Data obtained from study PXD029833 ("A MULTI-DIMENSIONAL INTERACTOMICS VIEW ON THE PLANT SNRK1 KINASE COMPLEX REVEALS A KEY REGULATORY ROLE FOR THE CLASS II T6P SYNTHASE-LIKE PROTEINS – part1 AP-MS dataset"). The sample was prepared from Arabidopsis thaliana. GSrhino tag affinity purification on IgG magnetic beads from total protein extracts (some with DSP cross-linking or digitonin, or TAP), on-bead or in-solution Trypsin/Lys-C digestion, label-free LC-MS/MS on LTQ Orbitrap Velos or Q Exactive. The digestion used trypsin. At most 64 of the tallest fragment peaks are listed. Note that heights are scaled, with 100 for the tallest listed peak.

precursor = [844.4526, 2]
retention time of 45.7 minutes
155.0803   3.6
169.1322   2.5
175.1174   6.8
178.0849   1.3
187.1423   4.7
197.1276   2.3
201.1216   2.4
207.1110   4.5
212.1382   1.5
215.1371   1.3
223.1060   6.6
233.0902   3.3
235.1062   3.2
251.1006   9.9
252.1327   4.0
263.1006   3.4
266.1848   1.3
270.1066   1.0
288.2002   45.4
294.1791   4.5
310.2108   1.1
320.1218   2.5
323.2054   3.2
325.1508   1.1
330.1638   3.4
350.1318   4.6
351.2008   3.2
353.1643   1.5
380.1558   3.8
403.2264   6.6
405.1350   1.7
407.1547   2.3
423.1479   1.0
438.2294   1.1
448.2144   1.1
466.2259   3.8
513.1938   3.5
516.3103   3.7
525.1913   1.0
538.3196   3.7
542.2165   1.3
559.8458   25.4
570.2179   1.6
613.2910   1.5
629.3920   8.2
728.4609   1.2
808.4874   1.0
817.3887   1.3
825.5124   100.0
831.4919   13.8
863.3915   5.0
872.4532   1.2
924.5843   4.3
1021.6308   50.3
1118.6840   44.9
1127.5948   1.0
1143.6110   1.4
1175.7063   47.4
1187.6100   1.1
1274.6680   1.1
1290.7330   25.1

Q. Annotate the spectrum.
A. 155.0803 is int GP, 169.1322 is int PV-28, 175.1174 is y1, 197.1276 is int PV, 207.1110 is int SF-28, 223.1060 is a2, 233.0902 is b2-18, 235.1062 is int SF, 251.1006 is b2, 252.1327 is int GPP, 263.1006 is int FD, 270.1066 is int DGP, 288.2002 is y2, 294.1791 is int PPV, 310.2108 is int PVL, 320.1218 is int FDG, 350.1318 is int SFD, 351.2008 is int GPPV, 380.1558 is b3-18, 403.2264 is y3, 407.1547 is int SFDG, 513.1938 is b4, 516.3103 is y4, 538.3196 is int PVLLD, 542.2165 is a5, 559.8458 is y10^2+, 570.2179 is b5, 629.3920 is y5, 728.4609 is y6, 808.4874 is y7-17, 825.5124 is y7, 863.3915 is b8, 924.5843 is y8, 1021.6308 is y9, 1118.6840 is y10, 1175.7063 is y11, 1290.7330 is y12

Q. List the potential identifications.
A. YSFDGPPVPVLLDIR (prob. 0.99)